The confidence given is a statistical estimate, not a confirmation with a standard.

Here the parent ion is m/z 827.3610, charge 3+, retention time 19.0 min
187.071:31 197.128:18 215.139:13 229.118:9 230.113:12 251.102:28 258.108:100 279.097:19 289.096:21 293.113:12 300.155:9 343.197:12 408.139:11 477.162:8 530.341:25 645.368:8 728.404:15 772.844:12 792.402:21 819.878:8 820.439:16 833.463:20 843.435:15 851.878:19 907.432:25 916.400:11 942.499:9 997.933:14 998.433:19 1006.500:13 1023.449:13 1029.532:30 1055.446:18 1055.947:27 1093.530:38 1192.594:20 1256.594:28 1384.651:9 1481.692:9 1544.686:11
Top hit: AGEIDYESAC(cam)QYSVDM(ox)DNLRK 99%
Modifications: carbamidomethylation on C10 and oxidation on M16 | Backbone bonds with an ion: 14 of 20 | Species: Acetivibrio thermocellus
Annotated peaks: y4 = 530.341 | y5 = 645.368 | y6 = 792.402 | y7 = 907.432 | y8 = 1006.500 | y9 = 1093.530 | y10 = 1256.594 | y11 = 1384.651 | y12 = 1544.686 | y12 2+ = 772.844 | y14 2+ = 851.878 | y15 2+ = 916.400 | y16 2+ = 997.933 | y17 2+ = 1055.446 | b3 = 258.108 | y6-CH4SO = 728.404 | y7-CH4SO = 843.435 | y8-CH4SO = 942.499 | y9-CH4SO = 1029.532 | y10-CH4SO = 1192.594 | y14-CH4SO 2+ = 819.878 | y17-CH4SO 2+ = 1023.449 | a3 = 230.113 | internal GE = 187.071 | internal ID = 229.118 | internal YS = 251.102 | internal DY = 279.097 | internal C(cam)Q = 289.096 | internal YE = 293.113 | internal GEI = 300.155 | internal DYE = 408.139 | internal VDM(ox)D = 477.162 | y16 2+ 13C = 998.433 | y17 2+ 13C = 1055.947

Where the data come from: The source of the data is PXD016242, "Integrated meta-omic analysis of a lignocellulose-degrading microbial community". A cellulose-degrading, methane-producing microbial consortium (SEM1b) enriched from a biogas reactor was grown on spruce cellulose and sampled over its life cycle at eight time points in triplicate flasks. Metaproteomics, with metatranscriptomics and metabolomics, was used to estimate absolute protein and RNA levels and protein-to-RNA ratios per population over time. Digest: trypsin. Acquisition: HCD on Q Exactive.